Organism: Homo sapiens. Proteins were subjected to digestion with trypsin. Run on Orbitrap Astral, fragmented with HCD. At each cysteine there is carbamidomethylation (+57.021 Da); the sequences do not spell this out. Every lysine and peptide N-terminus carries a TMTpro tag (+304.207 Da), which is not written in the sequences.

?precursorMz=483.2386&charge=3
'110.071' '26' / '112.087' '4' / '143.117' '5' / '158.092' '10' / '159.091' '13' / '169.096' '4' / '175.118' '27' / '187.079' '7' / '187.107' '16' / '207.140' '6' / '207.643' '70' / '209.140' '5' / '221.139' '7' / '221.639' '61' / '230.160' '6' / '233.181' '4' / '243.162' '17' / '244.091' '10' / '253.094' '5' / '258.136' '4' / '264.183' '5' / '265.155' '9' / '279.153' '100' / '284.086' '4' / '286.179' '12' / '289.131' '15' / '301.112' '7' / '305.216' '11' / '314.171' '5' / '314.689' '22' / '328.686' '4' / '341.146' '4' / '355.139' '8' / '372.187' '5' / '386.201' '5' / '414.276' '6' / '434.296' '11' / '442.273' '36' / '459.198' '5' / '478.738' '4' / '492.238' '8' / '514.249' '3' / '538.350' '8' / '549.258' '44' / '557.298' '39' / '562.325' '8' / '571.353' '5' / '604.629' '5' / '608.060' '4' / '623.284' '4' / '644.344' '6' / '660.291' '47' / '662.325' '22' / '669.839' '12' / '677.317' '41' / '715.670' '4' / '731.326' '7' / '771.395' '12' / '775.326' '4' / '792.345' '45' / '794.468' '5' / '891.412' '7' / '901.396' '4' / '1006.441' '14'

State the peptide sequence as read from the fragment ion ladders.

Precursor m/z 483.2386, charge 3+, neutral mass 1446.694 Da.

y ladder (C-terminus first), start = water + proton (19.018):
y1 175.118: +156.100 = R
y3 492.238: +317.120 = a mass that would fit M + W
y4 549.258: +57.020 = G
y5 677.317: +128.059 = Q
y6 792.345: +115.028 = D
y7 891.412: +99.067 = V
y8 1006.441: +115.029 = D
MH+ - last y ion: 441.26 = H with the terminal +304.21

The b ladder begins at 1.007 (a proton) and is read from the N-terminus:
b1 442.273: +441.266 = H with the terminal +304.21
b2 557.298: +115.025 = D
b4 771.395: +214.097 = a mass that would fit D + V

The steps fix HDVDQG[gap 317.120]R, where a mass stands for residues that they leave open.

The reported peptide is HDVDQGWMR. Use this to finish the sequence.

WM accounts for the 317.120 gap (calc. 317.120).
Calculated mass 1446.700 Da; observed 1446.694 Da.

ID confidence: firm, 99%
Annotated peaks: immonium H 110.071; immonium R-17 112.087; y1-17 158.092; immonium W 159.091; y1 175.118; b1(2+) 221.639; int. DQ 244.091; b2(2+) 279.153; y2-17 289.131; int. DQG 301.112; cleaved tag 305.216; b3(2+) 328.686; b4(2+) 386.201; a1 414.276; b1 442.273; b6(2+) 478.738; y3 492.238; y4 549.258; b2 557.298; y5-17 660.291; y5 677.317; b4 771.395; y6 792.345; y7 891.412; y8 1006.441